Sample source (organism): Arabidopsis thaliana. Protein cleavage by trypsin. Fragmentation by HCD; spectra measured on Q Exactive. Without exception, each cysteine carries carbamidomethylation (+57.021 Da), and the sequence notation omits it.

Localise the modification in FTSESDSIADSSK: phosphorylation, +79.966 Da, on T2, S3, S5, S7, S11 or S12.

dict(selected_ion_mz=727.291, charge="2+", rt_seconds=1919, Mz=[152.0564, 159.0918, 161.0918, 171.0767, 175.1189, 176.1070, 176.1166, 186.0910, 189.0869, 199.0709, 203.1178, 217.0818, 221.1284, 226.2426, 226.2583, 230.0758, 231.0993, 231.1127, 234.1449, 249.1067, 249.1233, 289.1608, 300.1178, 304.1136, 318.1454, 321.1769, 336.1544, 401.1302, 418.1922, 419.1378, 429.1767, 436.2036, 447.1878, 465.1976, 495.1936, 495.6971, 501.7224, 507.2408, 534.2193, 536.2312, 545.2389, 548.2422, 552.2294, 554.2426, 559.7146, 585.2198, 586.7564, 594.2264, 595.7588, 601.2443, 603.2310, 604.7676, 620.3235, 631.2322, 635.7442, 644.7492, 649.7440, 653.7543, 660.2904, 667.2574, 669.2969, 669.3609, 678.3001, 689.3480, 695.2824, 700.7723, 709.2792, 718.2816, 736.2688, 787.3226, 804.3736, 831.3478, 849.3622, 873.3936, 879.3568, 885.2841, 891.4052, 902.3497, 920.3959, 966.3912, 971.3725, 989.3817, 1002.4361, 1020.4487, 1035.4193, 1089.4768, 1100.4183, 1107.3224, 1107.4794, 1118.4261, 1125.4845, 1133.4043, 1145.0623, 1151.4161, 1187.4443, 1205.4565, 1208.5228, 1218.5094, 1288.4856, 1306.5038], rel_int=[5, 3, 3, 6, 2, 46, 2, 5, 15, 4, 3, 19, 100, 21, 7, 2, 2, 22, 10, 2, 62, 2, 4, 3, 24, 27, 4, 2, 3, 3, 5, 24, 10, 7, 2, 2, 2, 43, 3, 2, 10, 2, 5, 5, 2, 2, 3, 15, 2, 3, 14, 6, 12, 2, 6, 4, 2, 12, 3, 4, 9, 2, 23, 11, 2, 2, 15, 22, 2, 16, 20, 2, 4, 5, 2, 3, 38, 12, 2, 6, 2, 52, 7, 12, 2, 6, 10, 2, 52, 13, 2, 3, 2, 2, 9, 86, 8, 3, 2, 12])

ion(s): b5 at 552.2294, y7 at 787.3226 and y8 at 902.3497 | fits: S7 | does not fit: S5. Supporting ion data: y7 at 787.3226, y9 at 989.3817 and y10 at 1118.4261. Fit: S7, not S3. Looking at y3 at 321.1769, y4 at 436.2036 and y5 at 507.2408, the match is with S7, not with S11. S7 is the modified position, so the peptide reads FTSESDS(+79.97)IADSSK.

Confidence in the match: near certain, 99%
Labelled peaks:
a2: 221.13
y11: 1205.46
b2: 249.12
y9: 989.38
y11-H3PO4: 1107.48
y5: 507.24
y9-H3PO4: 891.41
y3: 321.18
y4: 436.20
b3-H2O: 318.15
p-H3PO4++: 678.30
p-H2O++: 718.28
b2-H2O: 231.11
y8-H3PO4: 804.37
SE internal: 217.08
y7: 787.32
TS internal: 189.09
y11-H2O++: 594.23
y11++: 603.23
y10: 1118.43
y8: 902.35
y6: 620.32
y12++: 653.75
y10-H3PO4: 1020.45
y12: 1306.50
y7-H3PO4: 689.35
b4-H2O: 447.19
y2: 234.14
y10-H2O: 1100.42
y11-H2O: 1187.44
y12-H3PO4: 1208.52
b4: 465.20
TS-H2O internal: 171.08
y12-H3PO4++: 604.77
y11-H3PO4++: 554.24
b5: 552.23
y12-H2O++: 644.75
b3: 336.15
b8-H3PO4: 849.36
SE-H2O internal: 199.07
b6: 667.26
SES internal: 304.11
b5-H2O: 534.22
TS-CO internal: 161.09
y4-H2O: 418.19
b10: 1133.40
SESD internal: 419.14
y9-H2O: 971.37
b10-H3PO4: 1035.42
y10++: 559.71
y12-H2O: 1288.49
y9++ isotope: 495.70
y9++: 495.19
b9-H3PO4: 920.40